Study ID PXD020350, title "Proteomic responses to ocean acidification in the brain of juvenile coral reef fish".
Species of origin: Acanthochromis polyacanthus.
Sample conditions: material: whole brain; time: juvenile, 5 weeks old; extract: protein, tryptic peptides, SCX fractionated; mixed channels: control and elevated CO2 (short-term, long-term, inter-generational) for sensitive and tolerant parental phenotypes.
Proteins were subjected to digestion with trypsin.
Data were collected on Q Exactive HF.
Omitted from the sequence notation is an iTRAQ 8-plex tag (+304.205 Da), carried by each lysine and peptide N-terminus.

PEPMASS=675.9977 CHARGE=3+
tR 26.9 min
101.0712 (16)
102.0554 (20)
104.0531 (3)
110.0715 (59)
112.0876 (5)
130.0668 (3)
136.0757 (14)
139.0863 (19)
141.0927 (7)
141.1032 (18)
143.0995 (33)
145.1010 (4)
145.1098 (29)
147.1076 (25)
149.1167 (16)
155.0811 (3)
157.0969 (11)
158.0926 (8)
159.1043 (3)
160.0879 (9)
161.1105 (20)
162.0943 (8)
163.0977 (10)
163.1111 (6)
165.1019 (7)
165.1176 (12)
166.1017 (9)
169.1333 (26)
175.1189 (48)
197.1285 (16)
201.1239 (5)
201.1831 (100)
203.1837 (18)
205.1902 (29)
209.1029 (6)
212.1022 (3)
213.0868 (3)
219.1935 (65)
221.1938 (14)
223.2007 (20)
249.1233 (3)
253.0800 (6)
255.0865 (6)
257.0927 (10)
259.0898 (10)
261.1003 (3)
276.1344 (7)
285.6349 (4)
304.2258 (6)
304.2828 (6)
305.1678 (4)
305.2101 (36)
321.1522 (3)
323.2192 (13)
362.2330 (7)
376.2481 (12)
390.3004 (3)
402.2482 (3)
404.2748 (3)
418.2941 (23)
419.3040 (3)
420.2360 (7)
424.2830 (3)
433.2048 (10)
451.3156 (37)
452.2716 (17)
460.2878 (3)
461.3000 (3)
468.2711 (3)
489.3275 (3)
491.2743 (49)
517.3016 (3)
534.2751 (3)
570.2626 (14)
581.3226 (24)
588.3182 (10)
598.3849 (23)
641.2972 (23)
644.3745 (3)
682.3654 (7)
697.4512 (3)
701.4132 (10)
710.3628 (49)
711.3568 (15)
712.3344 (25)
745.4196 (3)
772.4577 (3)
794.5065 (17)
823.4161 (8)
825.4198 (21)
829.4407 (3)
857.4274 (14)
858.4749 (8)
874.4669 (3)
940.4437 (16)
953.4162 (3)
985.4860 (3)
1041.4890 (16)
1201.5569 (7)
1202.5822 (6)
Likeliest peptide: FEEFQTDLAAHEER, 99%
Modifications: only the fixed ones
Formula: C82[13C]7H132N23[15N]O30
Mass error: -1.7 ppm
Share of listed intensity explained: 32%
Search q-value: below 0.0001
From protein: Spectrin alpha chain, non-erythrocytic 1 (A0A3Q1EVZ1)
Position in protein: 191-204
Taxon: Acanthochromis polyacanthus
Observed mass: 2024.971 Da
Annotated peaks:
y1 175.12
y3 433.20
y4 570.26
y4(2+) 285.63
y5 641.30
y5(2+) 321.15
y6 712.33
y7 825.42
y8 940.44
y9 1041.49
b2 581.32
b3 710.36
b4 857.43
b5 985.49
b7 1201.56
y1-NH3 158.09
a1 424.28
a3 682.37
a4 829.44
imm(Q) 101.07
imm(E) 102.06
imm(H) 110.07
imm(R-NH3) 112.09
whole tag 305.21